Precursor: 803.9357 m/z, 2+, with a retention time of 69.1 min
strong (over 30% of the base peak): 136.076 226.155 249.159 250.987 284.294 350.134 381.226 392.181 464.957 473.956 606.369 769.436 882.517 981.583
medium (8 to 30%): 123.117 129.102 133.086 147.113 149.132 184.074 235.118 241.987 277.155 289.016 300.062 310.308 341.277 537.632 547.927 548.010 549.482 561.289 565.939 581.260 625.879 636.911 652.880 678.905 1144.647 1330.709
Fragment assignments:
m/z 147.113: y1+ +K
m/z 381.226: y3+ +PH
m/z 606.369: y5+ +PK
m/z 769.436: y6+ +Y
m/z 882.517: y7+ +L
m/z 981.583: y8+ +V
m/z 1144.647: y9+ +Y
m/z 1330.709: y11+ +DA
m/z 277.155: b2+ +LY
m/z 392.181: b3+ +D
m/z 129.102: y1-H2O+
m/z 249.159: a2+
m/z 226.155: internal-PK
m/z 235.118: internal-PH
m/z 350.134: internal-YDA
m/z 136.076: immonium Y
ID: LYDAYVLYPKPHK
Estimated confidence: 99%
Chemical formula: C79H115N17O19; Mass error: +0.8 ppm; Matched intensity: 53%; Species: Homo sapiens; Precursor neutral mass: 1605.857 Da

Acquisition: Sample origin: Homo sapiens. Peptides were generated by digestion with trypsin. Fragmented by HCD.